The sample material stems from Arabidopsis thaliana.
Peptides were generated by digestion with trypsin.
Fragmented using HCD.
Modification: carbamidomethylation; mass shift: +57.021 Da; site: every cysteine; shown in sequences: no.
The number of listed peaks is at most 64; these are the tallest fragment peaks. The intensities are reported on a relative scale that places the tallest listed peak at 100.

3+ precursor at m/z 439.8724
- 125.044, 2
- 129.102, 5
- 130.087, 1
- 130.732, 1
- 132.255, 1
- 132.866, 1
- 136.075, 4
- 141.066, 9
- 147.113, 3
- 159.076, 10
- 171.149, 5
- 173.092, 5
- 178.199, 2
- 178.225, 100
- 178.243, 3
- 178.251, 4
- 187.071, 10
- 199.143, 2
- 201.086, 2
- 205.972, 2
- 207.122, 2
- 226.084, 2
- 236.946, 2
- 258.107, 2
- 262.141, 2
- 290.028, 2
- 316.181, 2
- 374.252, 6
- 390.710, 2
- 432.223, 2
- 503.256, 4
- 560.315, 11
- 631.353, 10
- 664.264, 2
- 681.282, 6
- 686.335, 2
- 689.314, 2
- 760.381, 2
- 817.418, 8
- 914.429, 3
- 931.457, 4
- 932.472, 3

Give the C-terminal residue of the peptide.
Residue: lysine (K).

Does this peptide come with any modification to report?
No, none to report.

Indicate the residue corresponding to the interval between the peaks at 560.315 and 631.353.
The difference is 71.038, which corresponds to alanine (A), residue mass 71.037.

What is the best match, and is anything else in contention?
ADAENGEAGEARK - 0.99

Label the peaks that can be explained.
y1-H2O	129.102
y1-NH3	130.087
y1	147.113
a2	159.076
b2	187.071
b3	258.107
y6^2	316.181
y3	374.252
y5	560.315
y6	631.353
y8	817.418
y9-NH3	914.429
y9	931.457

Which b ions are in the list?
b2 and b3.

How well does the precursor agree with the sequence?
The m/z calculates to 439.8725, so the error is -0.2 ppm.

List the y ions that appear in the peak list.
y1, y3, y5, y6, y8 and y9.